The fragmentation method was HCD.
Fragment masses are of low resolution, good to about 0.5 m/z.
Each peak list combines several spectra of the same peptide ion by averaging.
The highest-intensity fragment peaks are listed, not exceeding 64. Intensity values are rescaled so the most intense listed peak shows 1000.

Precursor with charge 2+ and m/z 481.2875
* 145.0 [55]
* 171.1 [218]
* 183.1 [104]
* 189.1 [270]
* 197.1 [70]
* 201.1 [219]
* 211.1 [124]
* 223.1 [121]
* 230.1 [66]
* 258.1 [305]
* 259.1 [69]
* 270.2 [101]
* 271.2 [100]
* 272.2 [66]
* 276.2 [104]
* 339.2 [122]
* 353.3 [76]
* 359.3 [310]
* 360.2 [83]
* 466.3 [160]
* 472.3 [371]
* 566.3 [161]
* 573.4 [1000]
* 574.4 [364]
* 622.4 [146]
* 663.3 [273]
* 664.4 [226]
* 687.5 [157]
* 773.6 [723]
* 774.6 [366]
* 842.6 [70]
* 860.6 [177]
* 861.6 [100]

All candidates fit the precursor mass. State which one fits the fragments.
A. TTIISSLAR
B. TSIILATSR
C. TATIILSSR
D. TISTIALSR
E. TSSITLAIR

Answer: E
The b and y ions that match come to 2 for A, 3 for B, 1 for C, 1 for D and 7 for E.

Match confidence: 0.99
Matched peaks: y5 at 573.4, y7 at 773.6, y7 M+1 at 774.6, y5 M+1 at 574.4, y3 at 359.3, b3-18 at 258.1, b2 at 189.1, b2-18 at 171.1, y8 at 860.6, b3 at 276.2, y2-18 at 270.2, y8 M+1 at 861.6, y3 M+1 at 360.2, y8-18 at 842.6